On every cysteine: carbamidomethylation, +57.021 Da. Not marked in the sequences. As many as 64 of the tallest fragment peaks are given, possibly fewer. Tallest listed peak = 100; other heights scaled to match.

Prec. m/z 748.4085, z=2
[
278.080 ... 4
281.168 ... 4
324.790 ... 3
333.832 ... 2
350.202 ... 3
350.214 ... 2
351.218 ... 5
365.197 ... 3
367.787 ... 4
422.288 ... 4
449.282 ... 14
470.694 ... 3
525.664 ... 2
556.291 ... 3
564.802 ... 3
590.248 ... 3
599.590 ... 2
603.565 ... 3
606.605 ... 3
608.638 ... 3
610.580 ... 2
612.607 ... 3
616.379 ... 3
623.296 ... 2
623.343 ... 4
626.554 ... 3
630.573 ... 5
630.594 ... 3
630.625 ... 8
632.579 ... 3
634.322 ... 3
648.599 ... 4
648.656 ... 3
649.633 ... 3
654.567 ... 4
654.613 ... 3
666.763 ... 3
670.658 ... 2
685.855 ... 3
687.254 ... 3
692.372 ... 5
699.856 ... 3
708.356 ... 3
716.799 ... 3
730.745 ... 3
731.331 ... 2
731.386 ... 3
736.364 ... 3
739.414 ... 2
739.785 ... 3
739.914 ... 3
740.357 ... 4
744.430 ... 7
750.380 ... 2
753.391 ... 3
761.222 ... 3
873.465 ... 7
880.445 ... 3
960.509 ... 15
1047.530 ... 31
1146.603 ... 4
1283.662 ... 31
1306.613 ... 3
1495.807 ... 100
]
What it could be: {"LVHVSSEGASLQLR": "99%"}
Chemical formula: C64H110N20O21
Calculated mass: 1494.8154 Da
Mass error: -8.7 ppm
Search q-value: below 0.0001
From protein: Lysosomal alpha-glucosidase (GAA, Q9MYM4)
Organism: Bos taurus
Precursor neutral mass: 1494.802 Da
Residues whose order the peaks leave open: L1-V2, G8-A9, S10-R14
Ions assigned: 1495.807 is precursor | 1283.662 is y12 | 1047.530 is y10 | 960.509 is y9 | 449.282 is b4 | 744.430 is y7 | 873.465 is y8 | 623.343 is b6 | 1146.603 is y11 | 564.802 is y11-H2O^2 | 739.914 is precursor-H2O^2+i | 616.379 is y5 | 880.445 is b9 | 739.414 is precursor-H2O^2 | 350.214 is b3

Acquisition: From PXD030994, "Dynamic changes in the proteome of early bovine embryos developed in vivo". The biological source of the sample is Bos taurus. The study follows proteome changes across preimplantation development of bovine embryos produced in vivo in superovulated, inseminated donor cows. Pools of embryos at successive stages (8-12 cell, morula, compact morula, blastocyst in these runs) were compared by label-free spectral counting, with pairwise comparisons between consecutive stages. The sample: strain: Holstein (donor dams); material: pooled embryos; setting: developed in vivo; time: 8-12 cell stage. The protease here was trypsin. MS instrument: timsTOF Pro.